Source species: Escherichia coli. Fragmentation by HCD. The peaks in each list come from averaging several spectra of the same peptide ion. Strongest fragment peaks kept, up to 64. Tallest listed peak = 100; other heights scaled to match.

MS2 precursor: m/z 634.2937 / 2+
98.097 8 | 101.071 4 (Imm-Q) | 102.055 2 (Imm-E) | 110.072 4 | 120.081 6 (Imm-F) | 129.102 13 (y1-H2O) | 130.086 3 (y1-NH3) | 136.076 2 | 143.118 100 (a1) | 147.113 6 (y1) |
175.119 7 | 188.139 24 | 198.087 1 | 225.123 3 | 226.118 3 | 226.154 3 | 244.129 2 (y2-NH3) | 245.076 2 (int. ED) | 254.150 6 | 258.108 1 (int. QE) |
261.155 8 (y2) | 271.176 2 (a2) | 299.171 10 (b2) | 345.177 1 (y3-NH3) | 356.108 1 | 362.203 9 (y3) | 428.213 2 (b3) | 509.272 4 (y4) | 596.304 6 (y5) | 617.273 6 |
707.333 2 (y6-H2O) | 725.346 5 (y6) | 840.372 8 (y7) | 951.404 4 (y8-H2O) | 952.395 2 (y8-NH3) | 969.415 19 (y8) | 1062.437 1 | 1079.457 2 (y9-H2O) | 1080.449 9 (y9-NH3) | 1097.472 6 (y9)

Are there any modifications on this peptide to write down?
Yes, the peptide bears carbamidomethylation on the N-terminus.

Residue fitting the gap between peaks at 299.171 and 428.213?
It works out to 129.042, which fits glutamate (E) (residue mass 129.043).

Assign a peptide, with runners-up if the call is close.
(+57.02)-LQEDESFTNK, confident, 99%

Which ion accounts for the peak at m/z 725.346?
m/z 725.346, ion y6, the last 6 residues (ESFTNK), charge 1+.

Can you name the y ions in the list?
y1, y2, y3, y4, y5, y6, y7, y8 and y9.